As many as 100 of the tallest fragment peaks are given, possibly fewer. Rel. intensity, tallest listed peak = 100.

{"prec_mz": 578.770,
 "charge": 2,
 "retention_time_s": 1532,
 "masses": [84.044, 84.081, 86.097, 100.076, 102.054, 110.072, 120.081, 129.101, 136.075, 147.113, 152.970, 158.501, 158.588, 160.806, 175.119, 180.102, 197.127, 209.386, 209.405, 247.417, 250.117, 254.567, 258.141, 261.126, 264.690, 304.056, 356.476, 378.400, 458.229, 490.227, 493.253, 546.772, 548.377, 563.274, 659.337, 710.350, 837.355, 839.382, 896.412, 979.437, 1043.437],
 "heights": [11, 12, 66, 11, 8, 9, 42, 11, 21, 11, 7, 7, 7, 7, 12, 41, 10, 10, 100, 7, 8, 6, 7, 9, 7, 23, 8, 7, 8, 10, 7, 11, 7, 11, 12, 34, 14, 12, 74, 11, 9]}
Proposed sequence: IM[Oxidation]GEFSDSVR, 0.99
PTMs: oxidation on M2 | Chemical formula: C48H77N13O18S | Calculated mass: 1155.5230 Da | Matched intensity: 45% | Cleavages seen: 6 of 9 | Species: Toxoplasma gondii | Observed mass: 1155.525 Da
Assigned peaks: imm E-H2O at 84.04, imm L/I at 86.10, imm E at 102.05, imm F at 120.08, y1+ at 175.12, b2-CH4SO+ at 197.13, b2+ at 261.13, y4-H2O+ at 458.23, p-CH4SO++ at 546.77, y5+ at 563.27, y6+ at 710.35, y7+ at 839.38, y8+ at 896.41, y9+ at 1043.44

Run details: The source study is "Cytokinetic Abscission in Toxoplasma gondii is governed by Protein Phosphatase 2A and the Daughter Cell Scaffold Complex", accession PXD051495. The sample under study is from Toxoplasma gondii. The study characterizes a predicted protein phosphatase 2A complex (PP2A-2) and Daughter Cell Scaffold proteins needed for cytokinetic abscission in Toxoplasma gondii tachyzoites. Co-immunoprecipitation of epitope-tagged PP2A-A2 (myc) and PP2A-C2 (Ty) from conditional knockdown strains, with the parental DiCre strain as control, was analysed by mass spectrometry to find interacting partners, in one biological replicate; the soluble input fraction was also analysed. The digesting enzyme was trypsin. Measured on Q Exactive HF.